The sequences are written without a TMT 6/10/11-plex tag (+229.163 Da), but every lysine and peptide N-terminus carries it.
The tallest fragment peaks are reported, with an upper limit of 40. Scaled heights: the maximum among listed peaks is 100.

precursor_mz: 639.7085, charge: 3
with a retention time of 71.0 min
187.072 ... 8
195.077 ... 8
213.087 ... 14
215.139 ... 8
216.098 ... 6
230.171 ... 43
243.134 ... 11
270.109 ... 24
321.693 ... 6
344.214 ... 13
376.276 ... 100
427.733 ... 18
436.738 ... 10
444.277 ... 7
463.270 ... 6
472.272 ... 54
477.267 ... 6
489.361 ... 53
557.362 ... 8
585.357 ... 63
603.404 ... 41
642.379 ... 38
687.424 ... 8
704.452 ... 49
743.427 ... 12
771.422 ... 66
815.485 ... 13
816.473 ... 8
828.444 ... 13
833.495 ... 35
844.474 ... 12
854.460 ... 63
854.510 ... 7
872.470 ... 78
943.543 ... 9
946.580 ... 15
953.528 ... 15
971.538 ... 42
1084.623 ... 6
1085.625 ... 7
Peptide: NQLGETVIETNLK
Confidence in the match: almost certain, 99%
Theoretical neutral mass: 1916.0984 Da; Matched intensity: 89%; Bonds covered: 12 of 12; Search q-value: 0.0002; Organism: Drosophila melanogaster; Precursor neutral mass: 1916.104 Da
Marked peaks:
- int. GE, 187.07
- int. IE-CO, 215.14
- int. TN, 216.10
- intact tag, 230.17
- int. IE, 243.13
- b(1), 344.21
- y(1), 376.28
- a(2), 444.28
- b(2), 472.27
- y(2), 489.36
- a(3), 557.36
- b(3), 585.36
- y(3), 603.40
- b(4), 642.38
- y(4)-NH3, 687.42
- y(4), 704.45
- a(5), 743.43
- b(5), 771.42
- y(5)-H2O, 815.49
- y(5)-NH3, 816.47
- y(5), 833.50
- a(6), 844.47
- b(6)-H2O, 854.46
- b(6), 872.47
- a(7), 943.54
- y(6), 946.58
- b(7)-H2O, 953.53
- b(7), 971.54
- b(8), 1084.62
- b(8) iso1, 1085.63

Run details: The sample analysed here came from Drosophila melanogaster. Sample details: run type: fraction series; strain: w1118; material: thorax (skeletal muscle), male; mixed conditions: age 1 week and 8 weeks; fraction: 15. For digestion, trypsin was used. For these measurements the instrument was Orbitrap Fusion and fragmentation was done by HCD.